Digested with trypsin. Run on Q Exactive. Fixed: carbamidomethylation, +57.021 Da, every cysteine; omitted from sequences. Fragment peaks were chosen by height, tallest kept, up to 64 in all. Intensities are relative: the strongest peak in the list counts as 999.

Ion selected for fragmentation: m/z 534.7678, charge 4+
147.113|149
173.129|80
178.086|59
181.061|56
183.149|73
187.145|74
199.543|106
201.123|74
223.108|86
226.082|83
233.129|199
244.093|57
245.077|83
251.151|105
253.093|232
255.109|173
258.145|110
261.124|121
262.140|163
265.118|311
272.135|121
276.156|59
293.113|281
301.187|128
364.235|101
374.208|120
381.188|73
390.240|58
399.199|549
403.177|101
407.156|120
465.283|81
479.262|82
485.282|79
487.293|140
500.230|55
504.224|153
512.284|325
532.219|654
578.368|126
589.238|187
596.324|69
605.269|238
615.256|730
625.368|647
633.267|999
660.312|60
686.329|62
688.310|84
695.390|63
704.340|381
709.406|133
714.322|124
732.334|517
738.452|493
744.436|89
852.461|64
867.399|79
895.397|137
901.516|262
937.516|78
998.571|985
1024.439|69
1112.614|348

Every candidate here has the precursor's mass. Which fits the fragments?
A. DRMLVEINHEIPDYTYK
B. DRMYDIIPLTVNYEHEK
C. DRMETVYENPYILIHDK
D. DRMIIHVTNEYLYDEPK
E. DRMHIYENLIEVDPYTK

Answer: C
The counts of b and y ions that match are 3 for A, 4 for B, 16 for C, 3 for D and 4 for E.

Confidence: 99%
Fragment ions: [(147.113, "y1"), (173.129, "int(TV-CO)"), (201.123, "int(TV)"), (226.082, "int(EN-H2O)"), (233.129, "int(PY-CO)"), (244.093, "int(EN)"), (251.151, "int(IH)"), (253.093, "int(HD)"), (255.109, "b2-NH3"), (261.124, "int(PY)"), (262.140, "y2"), (265.118, "int(YE-CO)"), (272.135, "b2"), (293.113, "int(YE)"), (364.235, "int(LIH)"), (374.208, "int(PYI)"), (381.188, "y3-H2O"), (390.240, "int(YIL)"), (399.199, "y3"), (403.177, "b3"), (407.156, "int(YEN)"), (479.262, "int(LIHD)"), (487.293, "int(PYIL)"), (504.224, "a4"), (512.284, "y4"), (532.219, "b4"), (605.269, "a5"), (615.256, "b5-H2O"), (625.368, "y5"), (633.267, "b5"), (704.340, "a6"), (714.322, "b6-H2O"), (732.334, "b6"), (738.452, "y6"), (867.399, "a7"), (895.397, "b7"), (901.516, "y7"), (998.571, "y8"), (1024.439, "b8"), (1112.614, "y9")]